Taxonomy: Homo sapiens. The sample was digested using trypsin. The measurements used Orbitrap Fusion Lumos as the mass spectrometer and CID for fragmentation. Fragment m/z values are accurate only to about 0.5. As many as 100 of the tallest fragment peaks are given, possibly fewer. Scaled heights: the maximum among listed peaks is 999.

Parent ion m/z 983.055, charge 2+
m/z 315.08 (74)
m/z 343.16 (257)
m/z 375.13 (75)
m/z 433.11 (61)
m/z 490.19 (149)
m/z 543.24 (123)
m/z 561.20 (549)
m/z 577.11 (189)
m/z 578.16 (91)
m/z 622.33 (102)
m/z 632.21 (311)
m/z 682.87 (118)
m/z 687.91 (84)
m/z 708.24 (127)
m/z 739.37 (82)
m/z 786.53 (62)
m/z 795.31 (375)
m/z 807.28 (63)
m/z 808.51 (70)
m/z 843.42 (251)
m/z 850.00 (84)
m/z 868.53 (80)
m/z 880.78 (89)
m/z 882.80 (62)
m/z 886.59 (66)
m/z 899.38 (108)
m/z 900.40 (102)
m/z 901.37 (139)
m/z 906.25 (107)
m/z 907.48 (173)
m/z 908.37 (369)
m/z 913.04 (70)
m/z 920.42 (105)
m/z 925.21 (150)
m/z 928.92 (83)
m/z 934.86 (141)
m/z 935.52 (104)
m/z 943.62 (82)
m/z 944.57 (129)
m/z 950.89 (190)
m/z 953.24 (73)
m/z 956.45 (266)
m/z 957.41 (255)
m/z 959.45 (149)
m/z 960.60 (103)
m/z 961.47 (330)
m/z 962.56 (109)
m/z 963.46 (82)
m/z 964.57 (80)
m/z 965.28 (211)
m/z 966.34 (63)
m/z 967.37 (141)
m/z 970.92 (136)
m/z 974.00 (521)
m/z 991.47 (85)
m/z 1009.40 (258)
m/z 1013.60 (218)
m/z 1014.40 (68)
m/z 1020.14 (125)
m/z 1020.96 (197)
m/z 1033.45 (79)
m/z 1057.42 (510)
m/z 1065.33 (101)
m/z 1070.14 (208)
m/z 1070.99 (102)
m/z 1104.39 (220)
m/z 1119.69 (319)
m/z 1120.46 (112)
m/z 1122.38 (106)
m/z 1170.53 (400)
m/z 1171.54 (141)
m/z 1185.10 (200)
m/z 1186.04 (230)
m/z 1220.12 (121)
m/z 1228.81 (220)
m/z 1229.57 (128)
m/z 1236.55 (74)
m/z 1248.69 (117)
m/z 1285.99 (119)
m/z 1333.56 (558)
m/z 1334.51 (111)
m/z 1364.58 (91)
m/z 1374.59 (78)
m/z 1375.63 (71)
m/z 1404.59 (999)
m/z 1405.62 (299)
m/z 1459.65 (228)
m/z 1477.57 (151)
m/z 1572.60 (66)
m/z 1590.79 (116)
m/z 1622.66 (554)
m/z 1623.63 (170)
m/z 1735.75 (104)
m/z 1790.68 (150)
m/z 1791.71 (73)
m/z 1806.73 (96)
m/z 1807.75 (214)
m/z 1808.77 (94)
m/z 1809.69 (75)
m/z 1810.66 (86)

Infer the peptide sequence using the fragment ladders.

Taking the precursor at m/z 983.055 with its charge of 2+, we get a neutral mass of 1964.095 Da.

From a start of water plus a proton (19.018), the y ions read from the C-terminal end:
y(n) 375.13: +356.11 = a gap (residues unknown)
y(n) 843.42: +468.29 = a gap (residues unknown)
y(n) 956.45: +113.03 = L/I
y(n) 1057.42: +100.97 = T
y(n) 1170.53: +113.11 = L/I
y(n) 1333.56: +163.03 = Y
y(n) 1404.59: +71.03 = A
y(n) 1622.66: +218.07 = a gap consistent with A + F, or A + M(+15.99), or M + S
Subtracting the last y ion from MH+: 342.44 = L/I with the terminal +229.16

Stepping through the b ions from the N-terminus, beginning from a proton (1.007):
b1 343.16: +342.15 = L/I with the terminal +229.16
b(n) 561.20: +218.04 = a gap consistent with A + F, or A + M(+15.99), or M + S
b(n) 632.21: +71.01 = A
b(n) 795.31: +163.10 = Y
b(n) 908.37: +113.06 = L/I
b(n) 1009.40: +101.03 = T
b(n) 1122.38: +112.98 = L/I
b(n) 1236.55: +114.17 = N
b(n) 1364.58: +128.03 = Q
b(n) 1477.57: +112.99 = L/I
b(n) 1590.79: +113.22 = L/I
Step from the last b ion to MH+ less water: 356.30 = a gap (residues unknown)

Result: [TMT6plex]-L(218.04 Da)AYLTLNQLL(356.11 Da), incomplete where a mass is shown. Leu and Ile weigh the same, so both are written L.

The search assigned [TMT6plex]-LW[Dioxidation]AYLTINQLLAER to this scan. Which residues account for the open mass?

- W[Dioxidation]: calculated 218.069, observed 218.04
- AER: calculated 356.181, observed 356.11
Its calculated mass is 1964.093 Da, and the precursor gives 1964.095.

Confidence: good, 90%
Assigned peaks: 315.08: a1 | 343.16: b1 | 375.13: y3 | 543.24: b2-H2O | 561.20: b2 | 632.21: b3 | 795.31: b4 | 843.42: y7 | 908.37: b5 | 956.45: y8 | 974.00: p-H2O(2+) | 991.47: b6-H2O | 1009.40: b6 | 1057.42: y9 | 1122.38: b7 | 1170.53: y10 | 1171.54: y10 iso1 | 1236.55: b8 | 1333.56: y11 | 1334.51: y11 iso1 | 1364.58: b9 | 1404.59: y12 | 1405.62: y12 iso1 | 1459.65: b10-H2O | 1477.57: b10 | 1590.79: b11 | 1622.66: y13 | 1623.63: y13 iso1